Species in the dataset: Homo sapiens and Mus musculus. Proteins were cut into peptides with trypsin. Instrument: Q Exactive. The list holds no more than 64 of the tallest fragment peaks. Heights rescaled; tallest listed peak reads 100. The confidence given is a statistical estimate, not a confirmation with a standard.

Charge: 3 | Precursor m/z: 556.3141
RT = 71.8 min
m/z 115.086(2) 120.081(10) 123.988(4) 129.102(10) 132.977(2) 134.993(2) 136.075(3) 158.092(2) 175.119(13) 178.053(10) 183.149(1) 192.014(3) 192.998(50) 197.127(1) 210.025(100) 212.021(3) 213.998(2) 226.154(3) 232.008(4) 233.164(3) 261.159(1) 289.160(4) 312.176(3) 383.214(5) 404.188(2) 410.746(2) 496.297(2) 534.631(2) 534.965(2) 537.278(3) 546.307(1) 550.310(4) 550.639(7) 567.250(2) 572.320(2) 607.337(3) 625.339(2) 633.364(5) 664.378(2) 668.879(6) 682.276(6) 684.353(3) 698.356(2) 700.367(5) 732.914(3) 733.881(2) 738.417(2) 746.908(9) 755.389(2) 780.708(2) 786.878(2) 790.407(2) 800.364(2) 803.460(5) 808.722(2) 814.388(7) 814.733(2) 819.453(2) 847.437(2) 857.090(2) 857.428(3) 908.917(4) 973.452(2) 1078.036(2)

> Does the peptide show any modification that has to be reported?
No, nothing to report.

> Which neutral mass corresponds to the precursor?
1665.920 Da, where the mass equals 3 times (m/z − 1.00728).

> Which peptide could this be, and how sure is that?
SSRAGLQFPVGRVHR (0.99)

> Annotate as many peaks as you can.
{"120.08": "F immonium", "158.09": "y1-NH3", "175.12": "y1", "312.18": "y2", "410.75": "y7²⁺", "550.31": "parent-H2O³⁺", "550.64": "parent-NH3³⁺", "572.32": "b6", "607.34": "y5-NH3", "633.36": "y11²⁺", "668.88": "y12²⁺", "700.37": "b7", "738.42": "y13-NH3²⁺", "746.91": "b14²⁺", "803.46": "y7-NH3", "847.44": "b8"}